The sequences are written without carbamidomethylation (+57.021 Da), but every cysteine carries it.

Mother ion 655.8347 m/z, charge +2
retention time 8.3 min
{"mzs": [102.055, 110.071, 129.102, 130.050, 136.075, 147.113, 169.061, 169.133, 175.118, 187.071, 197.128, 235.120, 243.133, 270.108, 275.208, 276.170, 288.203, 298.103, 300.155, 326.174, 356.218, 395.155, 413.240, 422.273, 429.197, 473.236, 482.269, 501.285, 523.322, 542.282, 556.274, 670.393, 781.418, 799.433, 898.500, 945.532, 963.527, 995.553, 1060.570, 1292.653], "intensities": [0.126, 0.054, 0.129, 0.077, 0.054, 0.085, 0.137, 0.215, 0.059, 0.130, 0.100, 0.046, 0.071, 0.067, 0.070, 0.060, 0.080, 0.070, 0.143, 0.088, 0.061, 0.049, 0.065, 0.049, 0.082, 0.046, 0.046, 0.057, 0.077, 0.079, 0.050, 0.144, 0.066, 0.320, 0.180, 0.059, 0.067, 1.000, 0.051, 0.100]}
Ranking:
  EGEPVEFTFKK 99%
Modified residues: none | Formula: C61H91N13O19 | Mass error: -0.4 ppm | Explained intensity: 68% | Bond coverage: 9 of 10 | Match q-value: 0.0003 | Observed mass: 1309.655 Da
Fragment ions:
| m/z | ion |
|---|---|
| 102.055 | a1 |
| 129.102 | y1-H2O |
| 147.113 | y1 |
| 169.061 | b2-H2O |
| 169.133 | int PV-CO |
| 187.071 | b2 |
| 197.128 | int PV |
| 275.208 | y2 |
| 276.170 | int FK |
| 298.103 | b3-H2O |
| 395.155 | b4-H2O |
| 422.273 | y3 |
| 473.236 | int PVEF |
| 523.322 | y4 |
| 670.393 | y5 |
| 781.418 | y6-H2O |
| 799.433 | y6 |
| 898.500 | y7 |
| 995.553 | y8 |

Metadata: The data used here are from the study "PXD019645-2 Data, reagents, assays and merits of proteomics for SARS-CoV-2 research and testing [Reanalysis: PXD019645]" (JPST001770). Cleaved with trypsin. Instrument | Orbitrap Fusion Lumos.